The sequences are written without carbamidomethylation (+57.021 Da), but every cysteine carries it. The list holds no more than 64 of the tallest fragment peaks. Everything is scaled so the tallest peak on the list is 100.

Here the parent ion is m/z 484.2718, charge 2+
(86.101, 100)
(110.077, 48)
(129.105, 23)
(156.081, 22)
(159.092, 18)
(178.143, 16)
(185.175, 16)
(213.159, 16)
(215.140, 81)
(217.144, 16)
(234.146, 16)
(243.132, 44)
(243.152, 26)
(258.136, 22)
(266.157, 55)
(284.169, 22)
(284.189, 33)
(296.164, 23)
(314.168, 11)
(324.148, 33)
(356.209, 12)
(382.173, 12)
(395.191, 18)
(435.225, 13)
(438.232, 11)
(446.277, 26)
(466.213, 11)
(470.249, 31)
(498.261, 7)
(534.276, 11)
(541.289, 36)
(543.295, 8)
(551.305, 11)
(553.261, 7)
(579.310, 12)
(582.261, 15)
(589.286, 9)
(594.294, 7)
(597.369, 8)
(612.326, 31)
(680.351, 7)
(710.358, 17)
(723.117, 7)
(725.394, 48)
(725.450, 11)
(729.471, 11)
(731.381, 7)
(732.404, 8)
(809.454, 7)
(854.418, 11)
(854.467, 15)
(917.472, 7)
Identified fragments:
ion	m/z
a2	215.140
b2	243.132
y4	541.289
y5	612.326
y3	470.249
y2	284.169
immonium W	159.092
y7	854.467
internal-EIA	314.168
Putative peptide: IEIAAWHK 99%
Monoisotopic mass: 966.5287 Da
Explained intensity: 26%
Cleavages seen: 6 of 7
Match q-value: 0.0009
Source protein: Cobalamin ABC transporter permease (AA973_02055, A0A1A9H869)
Residues: 221-228
Taxon: Helicobacter pylori
Neutral mass: 966.529 Da

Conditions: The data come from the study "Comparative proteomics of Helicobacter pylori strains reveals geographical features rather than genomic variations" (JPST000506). Sample conditions: organism: Helicobacter pylori. The digesting enzyme was trypsin.